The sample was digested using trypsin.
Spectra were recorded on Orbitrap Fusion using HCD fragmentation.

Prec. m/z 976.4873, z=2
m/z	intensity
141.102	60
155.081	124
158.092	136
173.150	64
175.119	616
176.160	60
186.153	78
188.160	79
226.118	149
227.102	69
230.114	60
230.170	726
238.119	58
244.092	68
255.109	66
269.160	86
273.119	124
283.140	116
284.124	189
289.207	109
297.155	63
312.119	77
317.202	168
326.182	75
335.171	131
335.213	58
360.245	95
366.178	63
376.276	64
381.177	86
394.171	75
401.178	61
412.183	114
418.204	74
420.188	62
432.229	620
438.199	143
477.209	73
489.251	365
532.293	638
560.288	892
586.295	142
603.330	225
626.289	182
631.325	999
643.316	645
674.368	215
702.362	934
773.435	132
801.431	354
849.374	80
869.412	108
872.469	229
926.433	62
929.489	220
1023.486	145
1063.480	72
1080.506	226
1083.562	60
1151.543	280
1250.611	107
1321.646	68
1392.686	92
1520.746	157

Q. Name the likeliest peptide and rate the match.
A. (+229.16)-SDGAAAVAGPGPEGPAGADR
Est. probability: 99%

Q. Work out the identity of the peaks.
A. y1 (175.119) | y4 (418.204) | y6 (586.295) | y7 (643.316) | y9 (869.412) | y10 (926.433) | y11 (1023.486) | y12 (1080.506) | y13 (1151.543) | y14 (1250.611) | y15 (1321.646) | y16 (1392.686) | y18 (1520.746) | b1 (317.202) | b2 (432.229) | b3 (489.251) | b4 (560.288) | b5 (631.325) | b6 (702.362) | b7 (801.431) | b8 (872.469) | b9 (929.489) | b11 (1083.562) | y1-NH3 (158.092) | y2-NH3 (273.119) | y4-NH3 (401.178) | y7-NH3 (626.289) | y12-NH3 (1063.480) | a1 (289.207) | a4 (532.293) | a5 (603.330) | a6 (674.368) | a7 (773.435) | internal GP (155.081) | internal AGP (226.118) | internal PE (227.102) | internal DGA (244.092) | internal AGPG (283.140) | internal GPE (284.124) | internal PAGA (297.155) | internal PGPE (381.177) | internal PAGAD (412.183) | internal PGPEG (438.199) | whole tag (230.170)